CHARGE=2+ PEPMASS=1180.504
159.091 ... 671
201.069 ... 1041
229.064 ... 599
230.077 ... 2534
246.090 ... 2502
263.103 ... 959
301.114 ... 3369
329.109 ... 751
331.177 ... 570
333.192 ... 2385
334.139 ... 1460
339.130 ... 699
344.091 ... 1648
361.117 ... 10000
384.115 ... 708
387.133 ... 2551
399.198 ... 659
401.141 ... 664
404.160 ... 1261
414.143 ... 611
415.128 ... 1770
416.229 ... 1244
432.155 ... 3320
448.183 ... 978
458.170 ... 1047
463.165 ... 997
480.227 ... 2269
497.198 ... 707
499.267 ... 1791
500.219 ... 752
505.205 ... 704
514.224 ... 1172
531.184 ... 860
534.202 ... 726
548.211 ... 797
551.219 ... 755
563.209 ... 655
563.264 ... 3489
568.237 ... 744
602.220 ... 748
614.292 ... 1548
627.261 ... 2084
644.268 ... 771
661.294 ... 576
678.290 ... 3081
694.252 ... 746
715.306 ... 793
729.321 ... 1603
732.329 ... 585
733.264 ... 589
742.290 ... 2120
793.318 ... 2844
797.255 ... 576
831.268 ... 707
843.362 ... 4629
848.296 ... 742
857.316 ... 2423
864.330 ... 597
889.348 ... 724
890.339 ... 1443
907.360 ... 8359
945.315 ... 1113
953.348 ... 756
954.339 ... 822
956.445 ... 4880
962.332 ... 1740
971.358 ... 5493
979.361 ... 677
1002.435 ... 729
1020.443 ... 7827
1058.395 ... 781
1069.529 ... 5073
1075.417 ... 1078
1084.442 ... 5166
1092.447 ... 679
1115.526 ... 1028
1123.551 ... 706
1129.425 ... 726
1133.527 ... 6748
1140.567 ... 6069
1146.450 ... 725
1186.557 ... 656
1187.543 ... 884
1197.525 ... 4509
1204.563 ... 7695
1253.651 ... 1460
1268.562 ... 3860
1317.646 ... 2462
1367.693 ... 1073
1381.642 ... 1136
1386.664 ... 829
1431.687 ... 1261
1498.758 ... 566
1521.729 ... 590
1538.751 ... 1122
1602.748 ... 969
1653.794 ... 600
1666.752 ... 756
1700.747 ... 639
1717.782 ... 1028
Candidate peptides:
1. MNDAFDGNNLALLNDDM(+15.99)M(+15.99)WK | 0.99
PTMs: oxidation on M17 and oxidation on M18
Formula: C99H150N26O35S3
Theoretical neutral mass: 2358.9919 Da
Explained intensity: 63%
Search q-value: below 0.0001
Neutral mass: 2358.993 Da
Residues whose order the peaks leave open: M1-N2, F5-D6, G7-N9, W19-K20
Assigned peaks: {"y2": 333.192, "y3": 480.227, "y4": 627.261, "y5": 742.290, "y6": 857.316, "y7": 971.358, "y8": 1084.442, "y9": 1197.525, "y10": 1268.562, "y11": 1381.642, "y14": 1666.752, "b2": 246.090, "b3": 361.117, "b4": 432.155, "b6": 694.252, "b9": 979.361, "b10": 1092.447, "y3-CH4SO": 416.229, "y4-CH4SO": 563.264, "y5-CH4SO": 678.290, "y6-CH4SO": 793.318, "y7-CH4SO": 907.360, "y7-H2O": 953.348, "y7-NH3": 954.339, "y8-CH4SO": 1020.443, "y9-CH4SO": 1133.527, "y10-CH4SO": 1204.563, "y11-CH4SO": 1317.646, "y12-CH4SO": 1431.687, "y14-CH4SO": 1602.748, "y15-CH4SO": 1717.782, "b2-NH3": 229.064, "b3-NH3": 344.091, "b4-H2O": 414.143, "b4-NH3": 415.128, "b7-H2O": 733.264, "b9-NH3": 962.332, "b10-NH3": 1075.417, "b11-NH3": 1146.450, "a4": 404.160, "NDA internal": 301.114, "DAF internal": 334.139, "GNNL internal": 399.198, "DGNN internal": 401.141, "NDAF internal": 448.183, "immonium W": 159.091}

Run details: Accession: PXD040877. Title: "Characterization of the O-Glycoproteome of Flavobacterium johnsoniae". The specimen is from Flavobacterium johnsoniae UW101. Conditions of this sample: strain: UW101; extract: SDS-PAGE gel bands, trypsin digest. Proteins were digested with trypsin. Acquired on Orbitrap Fusion Lumos.